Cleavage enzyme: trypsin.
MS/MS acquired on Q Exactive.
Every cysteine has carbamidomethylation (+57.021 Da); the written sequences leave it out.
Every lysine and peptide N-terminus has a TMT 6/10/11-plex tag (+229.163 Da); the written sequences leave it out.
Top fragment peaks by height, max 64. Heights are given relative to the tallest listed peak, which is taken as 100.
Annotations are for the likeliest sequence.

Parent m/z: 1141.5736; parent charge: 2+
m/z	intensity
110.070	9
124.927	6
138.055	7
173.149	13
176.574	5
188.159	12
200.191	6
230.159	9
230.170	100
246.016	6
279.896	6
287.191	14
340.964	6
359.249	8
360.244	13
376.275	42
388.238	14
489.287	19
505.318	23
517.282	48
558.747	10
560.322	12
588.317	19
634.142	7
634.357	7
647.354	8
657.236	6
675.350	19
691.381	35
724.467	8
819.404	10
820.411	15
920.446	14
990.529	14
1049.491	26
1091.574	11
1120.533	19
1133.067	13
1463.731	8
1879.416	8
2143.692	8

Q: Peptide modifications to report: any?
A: None to report.

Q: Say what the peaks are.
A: {"y1": 376.275, "y2": 505.318, "y3": 634.357, "y4": 691.381, "y7": 990.529, "y8": 1091.574, "y12": 1463.731, "b1": 287.191, "b2": 388.238, "b3": 517.282, "b4": 588.317, "b5": 675.350, "b7": 819.404, "b8": 920.446, "b9": 1049.491, "b10": 1120.533, "y1-NH3": 359.249, "a2": 360.244, "a3": 489.287, "a4": 560.322, "a5": 647.354, "precursor-NH3^2": 1133.067, "whole tag": 230.170}

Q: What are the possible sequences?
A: GTEASSGTEAATGLEGEEK, probability 0.99

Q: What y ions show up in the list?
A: y1, y2, y3, y4, y7, y8 and y12.

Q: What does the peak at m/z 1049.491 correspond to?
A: That's b9 at m/z 1049.491, in other words the first 9 residues (GTEASSGTE), charge 1+.